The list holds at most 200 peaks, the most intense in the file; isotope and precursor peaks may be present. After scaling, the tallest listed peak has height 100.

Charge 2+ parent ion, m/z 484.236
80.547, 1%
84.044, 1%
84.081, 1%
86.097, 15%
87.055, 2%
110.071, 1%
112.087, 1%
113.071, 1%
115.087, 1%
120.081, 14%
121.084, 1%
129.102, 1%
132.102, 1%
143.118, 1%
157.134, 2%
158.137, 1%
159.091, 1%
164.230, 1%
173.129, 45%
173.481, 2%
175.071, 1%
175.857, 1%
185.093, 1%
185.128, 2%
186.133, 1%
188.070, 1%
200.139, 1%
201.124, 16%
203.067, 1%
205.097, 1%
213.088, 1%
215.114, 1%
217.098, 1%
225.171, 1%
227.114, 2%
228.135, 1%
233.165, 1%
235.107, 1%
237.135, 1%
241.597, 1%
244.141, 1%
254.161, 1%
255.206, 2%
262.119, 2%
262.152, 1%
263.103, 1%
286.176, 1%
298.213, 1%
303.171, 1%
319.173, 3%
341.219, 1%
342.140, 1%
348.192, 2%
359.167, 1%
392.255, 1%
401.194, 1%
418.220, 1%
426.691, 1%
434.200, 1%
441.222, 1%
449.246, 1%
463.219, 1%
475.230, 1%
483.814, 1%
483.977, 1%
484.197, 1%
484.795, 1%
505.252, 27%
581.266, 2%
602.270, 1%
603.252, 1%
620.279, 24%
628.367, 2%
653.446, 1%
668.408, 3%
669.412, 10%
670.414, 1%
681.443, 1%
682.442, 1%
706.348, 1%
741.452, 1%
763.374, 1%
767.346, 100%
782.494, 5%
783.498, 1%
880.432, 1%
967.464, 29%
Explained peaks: y1 +W = 205.097, y2 +G = 262.119, y3 +R = 418.220, y4 +S = 505.252, y5 +D = 620.279, y6 +F = 767.346, y7 +L = 880.432, b2 +SL = 201.124, b3 +F = 348.192, b4 +D = 463.219, b6 +SR = 706.348, b7 +G = 763.374, y3-NH3 = 401.194, y5-H2O = 602.270, y5-NH3 = 603.252, a2 = 173.129, p-H2O++ = 475.230, p = 967.464, int DS-CO = 175.071, int DS = 203.067, int FD-CO = 235.107, int SR = 244.141, int FD = 263.103, int DSR = 359.167, L/I immonium = 86.097, R-NH3 immonium = 112.087, F immonium = 120.081, W immonium = 159.091, F immonium M+1 = 121.084
Possible identities:
1) SLFDSRGW - 0.99
Modifications: none; Monoisotopic mass: 966.4559 Da; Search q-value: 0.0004; From protein: Zinc finger SWIM domain-containing protein 6 (ZSWIM6, Q9HCJ5); Protein positions: 552-559; Species: Homo sapiens; Neutral mass: 966.457 Da; Order not fixed by the main ion series: none

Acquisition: Species of origin: Homo sapiens. Recorded for this sample: run type: fraction series; strain: SK-N-MC expressing HLA-A*02:01; material: cells; health: Ewing sarcoma; treatment: untreated; extract: HLA class I peptides (bb7.2 immunoprecipitation); fraction: 6. Undigested sample; no protease applied. The experiment used Orbitrap Fusion as its mass spectrometer.